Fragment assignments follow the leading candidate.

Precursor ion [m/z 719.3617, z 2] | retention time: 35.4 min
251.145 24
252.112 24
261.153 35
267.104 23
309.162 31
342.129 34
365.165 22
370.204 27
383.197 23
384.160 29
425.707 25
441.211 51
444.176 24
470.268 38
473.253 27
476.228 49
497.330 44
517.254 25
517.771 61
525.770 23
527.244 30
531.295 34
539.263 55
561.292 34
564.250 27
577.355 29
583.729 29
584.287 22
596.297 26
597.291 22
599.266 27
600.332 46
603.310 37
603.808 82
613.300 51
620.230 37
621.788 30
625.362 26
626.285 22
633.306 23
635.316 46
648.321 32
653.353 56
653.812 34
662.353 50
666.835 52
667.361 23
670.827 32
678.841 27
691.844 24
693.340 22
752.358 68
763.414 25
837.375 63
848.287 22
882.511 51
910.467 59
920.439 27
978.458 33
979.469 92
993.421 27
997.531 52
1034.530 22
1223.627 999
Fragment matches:
| m/z | ion |
|---|---|
| 625.362 | y5 |
| 882.511 | y7 +EK |
| 997.531 | y8 +D |
| 1223.627 | y10 +PE |
| 603.310 | y10-H2O^2 |
| 603.808 | y10-NH3^2 |
| 342.129 | internal-PED |
| 599.266 | internal-PEDEK |
Interpretation: DVPEDEKEHLVK 90%
PTMs: none
Explained intensity: 40%
Bond coverage: 4 of 11
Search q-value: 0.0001
Species: Schizosaccharomyces pombe
Neutral mass: 1436.709 Da
Stretches of unproven order: D1-V2, P3-E4, E6-K7, E8-K12

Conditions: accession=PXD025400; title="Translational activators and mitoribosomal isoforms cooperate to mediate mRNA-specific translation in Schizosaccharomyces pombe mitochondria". Sample species: Schizosaccharomyces pombe 927. Sample details: material: mitochondria; extract: anti-cMyc immunoprecipitate. Protease for the digest: trypsin. Note that the instrument was timsTOF Pro.